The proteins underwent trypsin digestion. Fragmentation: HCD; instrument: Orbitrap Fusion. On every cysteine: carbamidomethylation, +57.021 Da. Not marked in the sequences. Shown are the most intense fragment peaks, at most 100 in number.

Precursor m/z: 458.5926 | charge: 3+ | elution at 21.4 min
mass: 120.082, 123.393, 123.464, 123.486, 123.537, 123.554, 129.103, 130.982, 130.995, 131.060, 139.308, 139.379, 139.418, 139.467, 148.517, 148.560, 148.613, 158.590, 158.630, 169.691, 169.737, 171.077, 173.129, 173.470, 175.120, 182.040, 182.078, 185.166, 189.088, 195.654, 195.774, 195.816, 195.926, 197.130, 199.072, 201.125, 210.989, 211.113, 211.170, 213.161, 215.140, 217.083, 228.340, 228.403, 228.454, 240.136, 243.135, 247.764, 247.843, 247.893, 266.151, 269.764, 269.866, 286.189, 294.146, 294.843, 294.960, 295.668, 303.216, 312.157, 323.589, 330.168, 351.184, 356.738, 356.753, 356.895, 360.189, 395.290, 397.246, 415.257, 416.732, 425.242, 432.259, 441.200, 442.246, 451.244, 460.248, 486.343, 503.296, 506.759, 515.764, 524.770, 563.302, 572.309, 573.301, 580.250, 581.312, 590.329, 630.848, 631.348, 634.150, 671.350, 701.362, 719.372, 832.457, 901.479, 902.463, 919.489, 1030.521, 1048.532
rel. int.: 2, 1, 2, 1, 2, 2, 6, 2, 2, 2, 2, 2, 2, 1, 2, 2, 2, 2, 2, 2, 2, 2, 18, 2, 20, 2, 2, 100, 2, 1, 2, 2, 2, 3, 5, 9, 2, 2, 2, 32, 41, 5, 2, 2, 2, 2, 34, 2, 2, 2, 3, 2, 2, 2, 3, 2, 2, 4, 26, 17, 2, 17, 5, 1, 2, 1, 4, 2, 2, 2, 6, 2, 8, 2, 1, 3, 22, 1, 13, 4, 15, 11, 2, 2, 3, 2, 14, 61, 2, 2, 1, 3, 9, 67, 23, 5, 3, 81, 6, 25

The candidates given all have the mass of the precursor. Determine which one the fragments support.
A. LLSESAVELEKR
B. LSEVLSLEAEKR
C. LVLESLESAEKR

C; LVLESLESAEKR. Matching b and y ions: 4 for A, 9 for B and 17 for C.

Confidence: 0.99
Assignments: 175.120 [y1], 303.216 [y2], 432.259 [y3], 503.296 [y4], 590.329 [y5], 295.668 [y5++], 719.372 [y6], 360.189 [y6++], 832.457 [y7], 416.732 [y7++], 919.489 [y8], 460.248 [y8++], 1048.532 [y9], 524.770 [y9++], 581.312 [y10++], 630.848 [y11++], 213.161 [b2], 286.189 [y2-NH3], 573.301 [y5-NH3], 701.362 [y6-H2O], 351.184 [y6-H2O++], 901.479 [y8-H2O], 902.463 [y8-NH3], 451.244 [y8-H2O++], 1030.521 [y9-H2O], 515.764 [y9-H2O++], 185.166 [a2], 173.129 [internal SL-CO], 189.088 [internal ES-CO], 199.072 [internal ES-H2O], 201.125 [internal SL], 215.140 [internal LE-CO], 217.083 [internal ES], 243.135 [internal LE], 312.157 [internal LES-H2O], 330.168 [internal LES], 631.348 [y11++ M+1]